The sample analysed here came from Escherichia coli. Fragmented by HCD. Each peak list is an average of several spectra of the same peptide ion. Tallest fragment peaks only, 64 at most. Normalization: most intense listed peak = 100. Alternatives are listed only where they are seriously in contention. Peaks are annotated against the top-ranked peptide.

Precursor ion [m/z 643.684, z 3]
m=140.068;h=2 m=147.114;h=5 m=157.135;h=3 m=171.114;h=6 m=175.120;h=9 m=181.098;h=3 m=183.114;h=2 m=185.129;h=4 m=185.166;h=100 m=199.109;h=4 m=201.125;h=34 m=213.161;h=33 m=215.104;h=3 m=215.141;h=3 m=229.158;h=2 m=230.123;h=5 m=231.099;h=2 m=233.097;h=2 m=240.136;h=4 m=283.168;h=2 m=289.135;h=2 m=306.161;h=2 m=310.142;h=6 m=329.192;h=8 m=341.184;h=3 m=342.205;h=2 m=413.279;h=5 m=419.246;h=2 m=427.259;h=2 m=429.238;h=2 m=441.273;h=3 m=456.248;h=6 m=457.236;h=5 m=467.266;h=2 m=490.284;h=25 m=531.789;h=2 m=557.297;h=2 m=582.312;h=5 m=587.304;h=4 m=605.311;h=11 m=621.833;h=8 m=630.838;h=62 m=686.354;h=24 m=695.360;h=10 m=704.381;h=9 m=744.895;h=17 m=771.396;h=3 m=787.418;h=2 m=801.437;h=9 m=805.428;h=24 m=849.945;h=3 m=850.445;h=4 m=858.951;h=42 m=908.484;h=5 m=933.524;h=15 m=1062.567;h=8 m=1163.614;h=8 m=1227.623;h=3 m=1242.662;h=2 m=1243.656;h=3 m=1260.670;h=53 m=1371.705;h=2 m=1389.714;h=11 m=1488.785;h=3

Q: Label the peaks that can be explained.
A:
int AL-CO	157.135
int PT-CO	171.114
y1	175.120
int PT-H2O	181.098
int TV-H2O	183.114
int AL	185.129
a2	185.166
int PT	199.109
int TV	201.125
b2	213.161
int VD	215.104
int TE	231.099
y2-NH3	289.135
y2	306.161
int IVE	342.205
a4	413.279
y3	419.246
int VDIV	427.259
b4	441.273
int PTEK	456.248
int DIVE	457.236
y8^2	467.266
y4	490.284
y9^2	531.789
int PTEKT	557.297
y10^2	582.312
y5-H2O	587.304
y5	605.311
y11-H2O^2	621.833
y11^2	630.838
y12^2	695.360
y6	704.381
y13^2	744.895
y7-H2O	787.418
y14^2	801.437
y7	805.428
y15-H2O^2	849.945
y15-NH3^2	850.445
y15^2	858.951
y16^2	908.484
y8	933.524
y9	1062.567
y10	1163.614
y11-H2O	1242.662
y11-H2O iso1	1243.656
y11	1260.670
y12-H2O	1371.705
y12	1389.714
y13	1488.785

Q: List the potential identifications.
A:
#1 LVDIVEPTEKTVDALMR, probability 99%

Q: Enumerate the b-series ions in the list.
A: b2 and b4.

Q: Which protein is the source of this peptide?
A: Small ribosomal subunit protein uS10 (rpsJ, P0A7R5), residues 73 to 89.

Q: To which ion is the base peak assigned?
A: m/z 185.166 is due to a2, that is, the first 2 residues (LV), charge 1+, minus CO.

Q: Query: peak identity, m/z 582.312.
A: m/z 582.312 is y10^2: the last 10 residues (TEKTVDALMR), charge 2+.